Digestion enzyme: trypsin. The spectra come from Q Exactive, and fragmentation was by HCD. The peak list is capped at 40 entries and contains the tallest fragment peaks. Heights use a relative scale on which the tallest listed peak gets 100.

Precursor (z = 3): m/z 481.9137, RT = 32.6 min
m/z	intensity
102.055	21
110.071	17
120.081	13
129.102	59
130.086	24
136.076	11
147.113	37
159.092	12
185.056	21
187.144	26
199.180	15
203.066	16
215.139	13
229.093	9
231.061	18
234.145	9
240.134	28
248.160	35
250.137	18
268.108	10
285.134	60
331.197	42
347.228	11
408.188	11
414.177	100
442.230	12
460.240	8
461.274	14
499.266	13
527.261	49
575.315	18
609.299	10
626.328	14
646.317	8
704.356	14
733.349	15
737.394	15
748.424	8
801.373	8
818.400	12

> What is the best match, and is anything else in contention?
{"FHEIVNENNVTK": "99%"}

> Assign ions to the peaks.
ion	m/z
immonium E	102.06
immonium H	110.07
immonium F	120.08
y1-H2O+	129.10
y1-NH3+	130.09
y1+	147.11
internal-NN	229.09
y2+	248.16
b2+	285.13
y3+	347.23
b3+	414.18
y4+	461.27
a4+	499.27
b4+	527.26
y5+	575.32
b5+	626.33
y6+	704.36
y7-NH3+	801.37
y7+	818.40